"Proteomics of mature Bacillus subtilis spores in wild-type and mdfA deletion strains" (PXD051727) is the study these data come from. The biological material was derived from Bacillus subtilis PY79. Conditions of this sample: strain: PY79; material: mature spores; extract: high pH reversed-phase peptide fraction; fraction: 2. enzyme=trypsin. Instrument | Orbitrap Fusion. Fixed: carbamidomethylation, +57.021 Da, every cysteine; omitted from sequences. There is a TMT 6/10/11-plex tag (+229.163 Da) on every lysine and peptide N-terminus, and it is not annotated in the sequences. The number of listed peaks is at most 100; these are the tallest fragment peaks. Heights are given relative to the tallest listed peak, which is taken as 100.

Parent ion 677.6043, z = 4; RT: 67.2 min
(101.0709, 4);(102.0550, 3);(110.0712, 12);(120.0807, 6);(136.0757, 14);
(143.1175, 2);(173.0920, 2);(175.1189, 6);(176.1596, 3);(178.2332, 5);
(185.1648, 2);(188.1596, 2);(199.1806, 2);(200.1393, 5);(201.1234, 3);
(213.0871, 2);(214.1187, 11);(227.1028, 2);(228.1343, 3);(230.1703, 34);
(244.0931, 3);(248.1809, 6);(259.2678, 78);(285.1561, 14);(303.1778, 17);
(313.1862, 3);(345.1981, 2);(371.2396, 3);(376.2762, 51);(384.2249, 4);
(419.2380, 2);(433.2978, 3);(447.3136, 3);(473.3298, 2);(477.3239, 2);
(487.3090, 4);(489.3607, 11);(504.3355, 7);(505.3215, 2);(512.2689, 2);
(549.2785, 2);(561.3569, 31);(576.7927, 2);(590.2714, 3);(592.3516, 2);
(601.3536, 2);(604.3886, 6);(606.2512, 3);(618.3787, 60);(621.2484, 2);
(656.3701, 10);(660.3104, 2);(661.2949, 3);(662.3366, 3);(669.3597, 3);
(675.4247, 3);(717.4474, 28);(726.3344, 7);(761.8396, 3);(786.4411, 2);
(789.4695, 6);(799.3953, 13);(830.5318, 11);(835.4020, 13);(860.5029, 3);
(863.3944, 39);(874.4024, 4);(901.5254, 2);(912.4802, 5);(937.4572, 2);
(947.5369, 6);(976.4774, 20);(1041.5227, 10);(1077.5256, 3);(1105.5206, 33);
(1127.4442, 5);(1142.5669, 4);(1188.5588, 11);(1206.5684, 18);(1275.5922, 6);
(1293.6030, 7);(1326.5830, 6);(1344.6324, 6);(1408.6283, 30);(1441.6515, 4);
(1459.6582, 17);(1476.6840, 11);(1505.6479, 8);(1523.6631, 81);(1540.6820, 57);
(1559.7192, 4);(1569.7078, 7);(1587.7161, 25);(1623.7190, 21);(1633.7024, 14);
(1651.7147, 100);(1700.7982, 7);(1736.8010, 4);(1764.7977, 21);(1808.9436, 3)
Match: EM[+15.9949]GYHIETSDDQLLIVGGQK 99%
Error: -2.2 ppm; Explained intensity: 68%; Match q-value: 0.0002; Source protein: UDP-N-acetylglucosamine 1-carboxyvinyltransferase 2 (murAB, P19670); Residues: 268-287; Organism: Bacillus subtilis; Residues whose order the peaks leave open: E1-Y4
Ion assignments:
mz,ion
101.07,imm(Q)
102.06,imm(E)
110.07,imm(H)
136.08,imm(Y)
214.12,internal VGG
230.17,intact tag
244.09,internal DQ
376.28,y_1
487.31,y_2-NH3
504.34,y_2
561.36,y_3
601.35,y_4-NH3
618.38,y_4
662.34,b_4-CH4SO
717.45,y_5
726.33,b_4
799.40,b_5-CH4SO
830.53,y_6
835.40,a_5
863.39,b_5
912.48,b_6-CH4SO
976.48,b_6
1041.52,b_7-CH4SO
1077.53,a_7
1105.52,b_7
1142.57,b_8-CH4SO
1188.56,b_8-H2O
1206.57,b_8
1275.59,b_9-H2O
1293.60,b_9
1344.63,b_10-CH4SO
1408.63,b_10
1459.66,b_11-CH4SO
1505.65,b_11-H2O
1523.66,b_11
1587.72,b_12-CH4SO
1623.72,a_12
1633.70,b_12-H2O
1651.71,b_12
1700.80,b_13-CH4SO
1736.80,a_13
1764.80,b_13